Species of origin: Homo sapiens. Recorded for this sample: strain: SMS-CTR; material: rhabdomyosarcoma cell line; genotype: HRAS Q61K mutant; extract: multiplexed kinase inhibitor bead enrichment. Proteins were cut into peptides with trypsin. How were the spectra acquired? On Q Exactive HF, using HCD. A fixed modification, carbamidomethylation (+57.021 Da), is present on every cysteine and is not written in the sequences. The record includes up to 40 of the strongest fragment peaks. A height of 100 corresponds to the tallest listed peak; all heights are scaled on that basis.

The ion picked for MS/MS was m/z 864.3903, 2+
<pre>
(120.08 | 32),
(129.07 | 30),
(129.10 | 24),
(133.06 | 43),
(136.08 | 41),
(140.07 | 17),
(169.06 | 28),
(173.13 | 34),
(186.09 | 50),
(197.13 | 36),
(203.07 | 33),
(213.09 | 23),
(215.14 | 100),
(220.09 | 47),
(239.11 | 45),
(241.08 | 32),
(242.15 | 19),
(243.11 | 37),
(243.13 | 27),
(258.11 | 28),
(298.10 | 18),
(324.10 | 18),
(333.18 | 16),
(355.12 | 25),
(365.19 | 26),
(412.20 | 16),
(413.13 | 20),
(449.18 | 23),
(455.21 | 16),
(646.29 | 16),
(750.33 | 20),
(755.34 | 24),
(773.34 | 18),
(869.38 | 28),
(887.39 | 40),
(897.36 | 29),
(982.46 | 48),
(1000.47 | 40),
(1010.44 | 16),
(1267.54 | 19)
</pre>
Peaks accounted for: y1 +N (133.06); y2 +S (220.09); y3 +I (333.18); b2 +YC (324.10); b6 (750.33); b7 +M(+15.99) (897.36); b8 +I (1010.44); b10 +QE (1267.54); y2-NH3 (203.07); immonium Y (136.08)
Suggested sequence: YCGQLQM(+15.99)IQEQISN
Assignment confidence: very high
Modifications: oxidation on M7
Chemical formula: C71H114N20O26S2
Mass error: +0.3 ppm
Intensity explained: 23%
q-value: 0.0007
Source protein: Keratin, type I cytoskeletal 9 (KRT9, P35527)
Protein positions: 405-418
Protein's organism: Homo sapiens
Measured neutral mass: 1726.766 Da
Specificity: one end was not made by the enzyme
Order not shown by the fragments: Y1-C2, G3-Q6, Q9-E10